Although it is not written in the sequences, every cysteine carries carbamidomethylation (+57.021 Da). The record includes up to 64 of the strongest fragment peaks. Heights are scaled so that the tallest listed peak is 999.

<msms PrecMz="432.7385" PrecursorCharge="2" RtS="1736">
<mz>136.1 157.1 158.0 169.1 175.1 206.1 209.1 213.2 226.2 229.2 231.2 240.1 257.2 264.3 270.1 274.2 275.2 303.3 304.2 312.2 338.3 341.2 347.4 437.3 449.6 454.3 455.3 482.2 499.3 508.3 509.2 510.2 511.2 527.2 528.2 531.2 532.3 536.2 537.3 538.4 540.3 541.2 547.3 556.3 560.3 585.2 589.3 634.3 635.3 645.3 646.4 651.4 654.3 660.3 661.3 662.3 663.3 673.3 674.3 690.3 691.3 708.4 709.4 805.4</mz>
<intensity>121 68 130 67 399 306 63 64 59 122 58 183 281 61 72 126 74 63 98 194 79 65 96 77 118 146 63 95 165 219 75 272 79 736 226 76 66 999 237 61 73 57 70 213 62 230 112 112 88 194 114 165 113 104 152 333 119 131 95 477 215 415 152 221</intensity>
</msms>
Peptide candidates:
1. RGDVVYR (very strong, 99%)
Calculated mass: 863.4613 Da
Share of listed intensity explained: 50%
Bonds covered: 6 of 6
Species: Bdellovibrio bacteriovorus
Order taken from the database: none
What each peak is: 536.2 y4 | 527.2 b5 | 690.3 b6 | 708.4 y6 | 175.1 y1 | 510.2 b5-17 | 537.3 y4 M+1 | 528.2 b5 M+1 | 312.2 b3-17 | 499.3 a5 | 651.4 y5 | 709.4 y6 M+1 | 673.3 b6-17 | 158.0 y1-17 | 136.1 Imm-Y | 634.3 y5-17 | 338.3 y2 | 511.2 b5-17 M+1 | 437.3 y3 | 157.1 y1-18

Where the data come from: Whole cell extracts or sucrose-gradient fractions digested with LysC/trypsin (iST PreOmics kit); nano-LC C18 with DMSO/formic acid gradients; data-dependent positive mode on Q Exactive (HCD) or LTQ Orbitrap Velos (CID); MaxQuant label-free quantification. Sample conditions: organism: Bdellovibrio bacteriovorus; material: cells; extract: sucrose gradient top fraction (soluble cytosolic proteins); method: LTQ Orbitrap Velos, CID, 120 min stepped gradient. The digest was prepared with trypsin. Fragmentation used: CID. Fragment masses are of low resolution, good to about 0.5 m/z.